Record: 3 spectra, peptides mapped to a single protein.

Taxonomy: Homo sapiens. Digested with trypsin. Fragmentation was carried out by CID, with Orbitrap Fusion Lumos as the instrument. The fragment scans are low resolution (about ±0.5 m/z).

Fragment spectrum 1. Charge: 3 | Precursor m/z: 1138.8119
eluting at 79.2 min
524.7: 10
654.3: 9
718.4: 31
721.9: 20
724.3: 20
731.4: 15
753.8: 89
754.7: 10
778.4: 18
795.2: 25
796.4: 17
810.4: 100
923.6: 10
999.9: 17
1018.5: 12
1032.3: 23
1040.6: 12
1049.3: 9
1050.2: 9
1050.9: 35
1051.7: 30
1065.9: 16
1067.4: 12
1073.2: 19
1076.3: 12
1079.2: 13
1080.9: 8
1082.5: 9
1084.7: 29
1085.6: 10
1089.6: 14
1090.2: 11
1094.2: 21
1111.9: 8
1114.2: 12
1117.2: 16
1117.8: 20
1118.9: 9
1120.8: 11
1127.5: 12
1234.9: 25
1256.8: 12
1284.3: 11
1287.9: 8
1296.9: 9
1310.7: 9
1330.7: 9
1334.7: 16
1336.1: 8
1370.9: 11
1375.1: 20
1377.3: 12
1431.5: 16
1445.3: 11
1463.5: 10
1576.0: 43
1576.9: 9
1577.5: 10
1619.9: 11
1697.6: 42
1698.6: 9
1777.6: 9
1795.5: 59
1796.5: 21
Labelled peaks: 1284.3 (y11+), 1795.5 (y16+), 1310.7 (y24++), 1463.5 (y27++), 724.3 (b4+), 795.2 (b5+), 524.7 (b8++), 654.3 (b10++), 718.4 (b11++), 753.8 (b12++), 1619.9 (b13+), 810.4 (b13++), 923.6 (b15++), 1065.9 (b18++), 1256.8 (b21++), 1049.3 (y10-H3PO4+), 1697.6 (y16-H3PO4+), 1377.3 (b24-H3PO4++), 796.4 (b5+ isotope), 1698.6 (y16-H3PO4+ isotope), 1796.5 (y16+ isotope)
Candidates: {"[+229.1629]-M[+15.9949]LPHAPGVQMQAIPEDAVHEDS[+79.9663]GDEDGED": 0.95}

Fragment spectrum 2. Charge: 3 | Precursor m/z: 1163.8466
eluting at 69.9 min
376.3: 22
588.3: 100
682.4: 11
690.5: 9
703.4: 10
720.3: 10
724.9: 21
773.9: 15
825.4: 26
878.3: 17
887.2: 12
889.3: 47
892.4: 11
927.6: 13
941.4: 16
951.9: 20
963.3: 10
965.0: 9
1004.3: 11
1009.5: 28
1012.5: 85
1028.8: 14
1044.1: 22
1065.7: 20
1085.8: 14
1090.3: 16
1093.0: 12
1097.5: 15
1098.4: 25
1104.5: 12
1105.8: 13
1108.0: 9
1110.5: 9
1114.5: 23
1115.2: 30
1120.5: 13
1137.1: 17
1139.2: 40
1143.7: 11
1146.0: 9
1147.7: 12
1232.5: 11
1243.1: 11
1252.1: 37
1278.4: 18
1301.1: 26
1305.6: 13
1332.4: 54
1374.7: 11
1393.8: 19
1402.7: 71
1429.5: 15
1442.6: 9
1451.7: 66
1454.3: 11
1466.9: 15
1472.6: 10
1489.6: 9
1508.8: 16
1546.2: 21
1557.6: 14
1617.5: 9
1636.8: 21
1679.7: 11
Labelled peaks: 376.3 (y1+), 588.3 (y3+), 703.4 (y4+), 889.3 (y6+), 1305.6 (y10+), 1472.6 (y11+), 682.4 (b5+), 941.4 (b7+), 1636.8 (b14+), 951.9 (b16++), 1009.5 (b17++), 1093.0 (b18++), 1301.1 (b22++), 1451.7 (b25++), 1557.6 (b27++), 1489.6 (y12-H3PO4+), 1546.2 (y27-H3PO4++), 1044.1 (b18-H3PO4++), 1252.1 (b22-H3PO4++), 1402.7 (b25-H3PO4++), 1442.6 (b25-H2O++), 1508.8 (b27-H3PO4++), 1012.5 (b8+ or y16++)
Candidates: {"[+229.1629]-APGVQMQAIPEDAVHEDS[+79.9663]GDEDGEDPDK[+229.1629]": 0.99}

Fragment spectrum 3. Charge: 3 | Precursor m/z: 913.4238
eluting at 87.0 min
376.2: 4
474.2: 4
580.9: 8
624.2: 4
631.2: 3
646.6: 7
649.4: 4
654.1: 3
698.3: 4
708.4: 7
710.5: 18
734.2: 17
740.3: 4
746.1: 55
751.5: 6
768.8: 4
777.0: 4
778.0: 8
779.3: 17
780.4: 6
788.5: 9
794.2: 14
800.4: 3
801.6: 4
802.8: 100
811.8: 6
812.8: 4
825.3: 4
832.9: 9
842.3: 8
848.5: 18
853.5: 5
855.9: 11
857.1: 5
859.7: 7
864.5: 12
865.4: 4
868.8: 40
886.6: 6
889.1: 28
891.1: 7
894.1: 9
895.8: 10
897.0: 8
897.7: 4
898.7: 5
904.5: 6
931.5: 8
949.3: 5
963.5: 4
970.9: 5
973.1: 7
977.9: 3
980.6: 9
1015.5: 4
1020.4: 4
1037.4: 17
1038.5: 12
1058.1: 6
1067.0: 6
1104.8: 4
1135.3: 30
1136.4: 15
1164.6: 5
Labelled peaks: 624.2 (y5+), 794.2 (y7+), 1135.3 (y10+), 980.6 (y18++), 474.2 (b2+), 708.4 (b4+), 779.3 (b5+), 710.5 (b11++), 746.1 (b12++), 802.8 (b13++), 973.1 (b16++), 1058.1 (b18++), 832.9 (b21+++), 1020.4 (y9-H2O+), 1037.4 (y10-H3PO4+), 931.5 (y18-H3PO4++), 855.9 (b22-H3PO4+++), 848.5 (a6+), 780.4 (b5+ isotope), 1136.4 (y10+ isotope)
Candidates: {"[+229.1629]-MLPHAPGVQMQAIPEDAVHEDS[+79.9663]G": 0.99}

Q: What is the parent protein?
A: Histone deacetylase 2 (HDAC2, Q92769).

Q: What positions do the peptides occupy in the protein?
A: MLPHAPGVQMQAIPEDAVHEDSG (373-395), MLPHAPGVQMQAIPEDAVHEDSGDEDGED (373-401), APGVQMQAIPEDAVHEDSGDEDGEDPDK (377-404).

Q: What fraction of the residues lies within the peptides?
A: They cover 7% of the protein, 32 of its 488 residues.